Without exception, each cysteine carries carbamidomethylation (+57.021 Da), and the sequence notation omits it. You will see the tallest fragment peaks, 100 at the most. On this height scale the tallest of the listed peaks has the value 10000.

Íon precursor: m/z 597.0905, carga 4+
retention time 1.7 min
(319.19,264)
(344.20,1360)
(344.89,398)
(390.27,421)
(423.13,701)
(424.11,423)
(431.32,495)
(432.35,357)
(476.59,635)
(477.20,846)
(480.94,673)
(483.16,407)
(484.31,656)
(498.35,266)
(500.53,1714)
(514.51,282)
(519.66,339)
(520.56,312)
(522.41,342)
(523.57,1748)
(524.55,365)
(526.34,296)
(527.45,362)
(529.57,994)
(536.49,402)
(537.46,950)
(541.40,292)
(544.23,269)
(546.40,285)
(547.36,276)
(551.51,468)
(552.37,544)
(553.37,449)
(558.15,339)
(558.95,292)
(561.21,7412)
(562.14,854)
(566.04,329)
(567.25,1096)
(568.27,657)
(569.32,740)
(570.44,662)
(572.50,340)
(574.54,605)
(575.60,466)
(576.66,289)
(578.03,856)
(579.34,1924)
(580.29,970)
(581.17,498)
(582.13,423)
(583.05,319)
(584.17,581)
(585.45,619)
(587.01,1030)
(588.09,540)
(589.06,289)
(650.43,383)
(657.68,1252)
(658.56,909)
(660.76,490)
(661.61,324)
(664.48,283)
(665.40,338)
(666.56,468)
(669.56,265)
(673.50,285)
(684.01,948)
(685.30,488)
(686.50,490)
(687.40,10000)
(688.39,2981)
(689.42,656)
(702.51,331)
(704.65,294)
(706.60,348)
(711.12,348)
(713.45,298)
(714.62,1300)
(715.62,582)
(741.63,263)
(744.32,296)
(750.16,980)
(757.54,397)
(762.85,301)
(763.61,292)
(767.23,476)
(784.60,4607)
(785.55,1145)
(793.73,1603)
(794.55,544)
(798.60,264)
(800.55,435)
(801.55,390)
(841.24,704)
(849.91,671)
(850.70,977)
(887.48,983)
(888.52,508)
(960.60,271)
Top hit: LPAHM(ox)VPVVLLQLASLPLSAN(deam)GK [75%]; or LP(ox)AHMVPVVLLQLASLPLSAN(deam)GK [10%]; or LPAH(ox)MVPVVLLQLASLPLSAN(deam)GK [10%]
The peaks do not settle the modification site.
Observed mass: 2384.333 Da
Peak labels (best match):
| m/z | ion |
|---|---|
| 687.40 | y7 |
| 784.60 | b15-H2O^2+ |
| 688.39 | y7 M+1 |
| 793.73 | b15^2+ |
| 344.20 | y7^2+ |
| 714.62 | b13^2+ |
| 657.68 | b12^2+ |
| 887.48 | y9 |
| 750.16 | b14^2+ |
| 537.46 | b10^2+ |
| 477.20 | y5 |
| 888.52 | y9 M+1 |
| 390.27 | y4 |
| 665.40 | b6 |
| 960.60 | b9 |
| 319.19 | y3 |

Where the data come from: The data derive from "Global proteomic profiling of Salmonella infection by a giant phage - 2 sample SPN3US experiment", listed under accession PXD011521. Protease: trypsin. Analysis was carried out on LTQ Orbitrap Velos. Fragment masses are of low resolution, good to about 0.5 m/z.